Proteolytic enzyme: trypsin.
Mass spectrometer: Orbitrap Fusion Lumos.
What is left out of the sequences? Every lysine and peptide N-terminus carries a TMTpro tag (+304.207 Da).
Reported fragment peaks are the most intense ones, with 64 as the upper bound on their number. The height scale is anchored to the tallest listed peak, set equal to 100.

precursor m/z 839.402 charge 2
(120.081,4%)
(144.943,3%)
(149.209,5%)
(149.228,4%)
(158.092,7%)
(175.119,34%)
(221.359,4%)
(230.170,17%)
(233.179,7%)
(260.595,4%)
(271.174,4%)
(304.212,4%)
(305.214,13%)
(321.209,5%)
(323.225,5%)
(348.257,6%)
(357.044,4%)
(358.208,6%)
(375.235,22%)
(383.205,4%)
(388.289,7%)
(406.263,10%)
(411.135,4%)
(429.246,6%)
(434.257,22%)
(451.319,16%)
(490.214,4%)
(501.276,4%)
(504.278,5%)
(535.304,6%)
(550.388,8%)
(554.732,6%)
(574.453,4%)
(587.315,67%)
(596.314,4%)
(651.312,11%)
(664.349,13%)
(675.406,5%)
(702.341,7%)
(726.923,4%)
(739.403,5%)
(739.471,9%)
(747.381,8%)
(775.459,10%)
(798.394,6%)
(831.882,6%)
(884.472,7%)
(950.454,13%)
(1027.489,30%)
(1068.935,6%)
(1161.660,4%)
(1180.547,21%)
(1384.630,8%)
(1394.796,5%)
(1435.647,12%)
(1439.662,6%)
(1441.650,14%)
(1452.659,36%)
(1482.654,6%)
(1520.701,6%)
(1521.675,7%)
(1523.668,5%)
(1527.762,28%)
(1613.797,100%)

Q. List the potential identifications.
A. ETETFDM(+15.99)ESLR (very strong)

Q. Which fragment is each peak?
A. 587.315: y5-CH4SO+, 175.119: y1+, 1027.489: b6+, 434.257: b1+, 375.235: y3+, 1180.547: y10-CH4SO+, 664.349: b3+, 305.214: whole tag, 950.454: y8-CH4SO+, 651.312: y5+, 406.263: a1+, 747.381: b4-H2O+, 158.092: y1-NH3+, 702.341: y6-CH4SO+, 535.304: b2+, 358.208: y3-NH3+, 504.278: y4+, 120.081: imm(F), 271.174: y2-NH3+

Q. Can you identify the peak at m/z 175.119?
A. It is y1+ at m/z 175.119: the last residue (R), charge 1+.

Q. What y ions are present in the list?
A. y1, y3, y4 and y5.